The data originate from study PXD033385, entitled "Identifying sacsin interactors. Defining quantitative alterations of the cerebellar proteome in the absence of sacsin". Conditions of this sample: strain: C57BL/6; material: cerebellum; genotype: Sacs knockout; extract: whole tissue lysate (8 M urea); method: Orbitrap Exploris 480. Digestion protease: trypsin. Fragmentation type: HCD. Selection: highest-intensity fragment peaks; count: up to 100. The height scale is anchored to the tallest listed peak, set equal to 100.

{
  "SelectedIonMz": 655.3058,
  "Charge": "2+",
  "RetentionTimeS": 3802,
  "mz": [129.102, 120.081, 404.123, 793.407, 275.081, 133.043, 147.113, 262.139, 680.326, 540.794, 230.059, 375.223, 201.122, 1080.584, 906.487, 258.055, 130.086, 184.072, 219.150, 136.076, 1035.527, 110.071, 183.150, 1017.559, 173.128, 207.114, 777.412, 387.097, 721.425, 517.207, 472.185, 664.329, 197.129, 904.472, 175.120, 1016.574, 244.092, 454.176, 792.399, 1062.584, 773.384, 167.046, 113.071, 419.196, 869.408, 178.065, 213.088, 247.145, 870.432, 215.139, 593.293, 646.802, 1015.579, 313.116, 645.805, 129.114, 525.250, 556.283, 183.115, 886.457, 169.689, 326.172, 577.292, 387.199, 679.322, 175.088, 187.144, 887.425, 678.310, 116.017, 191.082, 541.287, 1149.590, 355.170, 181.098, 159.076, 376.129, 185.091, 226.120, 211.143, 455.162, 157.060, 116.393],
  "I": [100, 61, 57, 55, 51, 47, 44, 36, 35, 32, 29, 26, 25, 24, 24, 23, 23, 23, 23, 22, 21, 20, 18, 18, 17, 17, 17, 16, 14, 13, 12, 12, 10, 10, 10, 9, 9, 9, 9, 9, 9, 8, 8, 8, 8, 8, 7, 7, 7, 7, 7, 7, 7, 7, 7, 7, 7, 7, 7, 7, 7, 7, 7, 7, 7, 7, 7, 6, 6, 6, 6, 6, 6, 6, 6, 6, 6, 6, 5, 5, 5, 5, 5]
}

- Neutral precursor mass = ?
  M = (m/z − 1.00728) × 2 = 1308.597 Da.

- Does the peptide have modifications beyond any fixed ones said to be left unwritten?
  Yes. Modification(s): carbamidomethylation on C1 and dioxidation on W7.

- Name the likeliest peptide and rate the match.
  1) C[+57.0215]NEIISW[+31.9898]LDK: 90%

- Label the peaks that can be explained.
  y1-H2O+	129.102
y1-NH3+	130.086
a1+	133.043
y1+	147.113
b2-NH3+	258.055
y2+	262.139
b2+	275.081
y3+	375.223
a3+	376.129
b3-NH3+	387.097
b3+	404.123
internal ISW[+31.9898]	419.196
b4+	517.207
y4+	593.293
precursor-NH3++	646.802
y5+	680.326
y6+	793.407
y7+	906.487
y8+	1035.527
y9+	1149.590